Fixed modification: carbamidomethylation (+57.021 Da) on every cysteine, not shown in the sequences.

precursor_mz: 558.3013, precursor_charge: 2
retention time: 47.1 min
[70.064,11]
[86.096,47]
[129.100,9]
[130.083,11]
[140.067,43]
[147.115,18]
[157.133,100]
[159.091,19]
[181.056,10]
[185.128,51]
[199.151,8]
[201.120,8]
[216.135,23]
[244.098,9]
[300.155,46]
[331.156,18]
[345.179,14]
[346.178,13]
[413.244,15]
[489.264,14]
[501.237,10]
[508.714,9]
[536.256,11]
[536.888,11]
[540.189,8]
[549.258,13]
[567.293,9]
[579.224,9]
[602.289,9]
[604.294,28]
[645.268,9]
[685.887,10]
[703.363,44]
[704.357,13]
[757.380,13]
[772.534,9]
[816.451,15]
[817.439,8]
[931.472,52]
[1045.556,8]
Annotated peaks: L/I immonium at 86.096, y(1) at 147.115, a(2) at 157.133, b(2) at 185.128, y(2)-NH3 at 201.120, b(3) at 300.155, b(4) at 413.244, y(5) at 489.264, y(6) at 604.294, y(7) at 703.363, y(8) at 816.451, y(9) at 931.472
Top hit: AIDLVDEAAAK
P(correct): 99%
PTMs: none | Calculated mass: 1114.5870 Da | Mass error: +0.9 ppm | Matched intensity: 56% | Cleavages seen: 6 of 10 | Neutral mass: 1114.588 Da | Residues whose order the peaks leave open: A1-I2, E7-A10

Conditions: Taxon: Morus alba. Recorded for this sample: material: suspension culture cells; extract: total protein, phenol extraction, tryptic digest. Proteolysis: trypsin. These are CID spectra acquired on 6550 iFunnel Q-TOF LC/MS.